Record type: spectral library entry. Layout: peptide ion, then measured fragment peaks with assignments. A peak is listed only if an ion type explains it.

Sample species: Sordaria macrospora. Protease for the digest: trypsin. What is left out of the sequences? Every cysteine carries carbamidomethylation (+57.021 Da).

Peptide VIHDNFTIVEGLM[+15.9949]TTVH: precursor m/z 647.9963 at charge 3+
156.076 37 y1
185.165 9 a2
201.123 12 int TV
215.138 5 int TI
229.117 16 int VE
253.094 8 int HD
255.145 13 y2
350.217 11 b3
356.194 11 y3
439.224 4 y4-H2O
457.240 31 y4
540.275 9 y5-CH4SO
579.286 15 b5
604.275 25 y5
717.357 6 y6
726.353 28 b6
774.379 63 y7
809.392 100 b7-H2O
827.405 52 b7
839.426 10 y8-CH4SO
885.416 10 y8-H2O
903.428 25 y8
922.478 37 b8-H2O
938.490 12 y9-CH4SO
940.490 49 b8
1002.491 7 y9
Match probability: 0.99

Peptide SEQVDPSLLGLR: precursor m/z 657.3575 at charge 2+
175.119 4 y1
189.087 11 a2
200.139 5 int QV-CO
217.082 14 b2
228.134 3 int QV
240.099 1 int EQ-H2O
258.109 2 int EQ
327.130 2 b3-H2O
343.161 5 int QVD
345.140 19 b3
378.243 4 y7++
444.210 3 b4
458.309 5 y4
540.314 9 y10-H2O++
571.393 2 y5
737.471 2 y7-H2O
755.477 100 y7
870.503 36 y8
969.573 17 y9
1080.611 3 y10-NH3
1097.637 7 y10
Match probability: 0.99

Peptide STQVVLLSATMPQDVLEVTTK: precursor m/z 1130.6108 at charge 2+
299.135 22 b3-H2O
317.146 44 b3
341.145 20 int PQD
349.208 46 y3
398.203 16 b4-H2O
416.214 91 b4
440.212 18 int PQDV
448.276 24 y4
497.274 25 b5-H2O
515.282 80 b5
553.294 16 int PQDVL
577.313 23 y5
610.358 35 b6-H2O
628.366 56 b6
682.343 28 int PQDVLE
690.404 20 y6
723.432 15 b7-H2O
741.453 48 b7
789.467 26 y7
828.474 18 b8
904.493 15 y8
1111.590 15 y10-H2O
1260.642 59 y11
1361.697 93 y12
1432.729 64 y13
1519.771 71 y14
1520.762 100 y14 iso1
1615.822 15 y15-NH3
1632.848 22 y15
Match probability: 0.99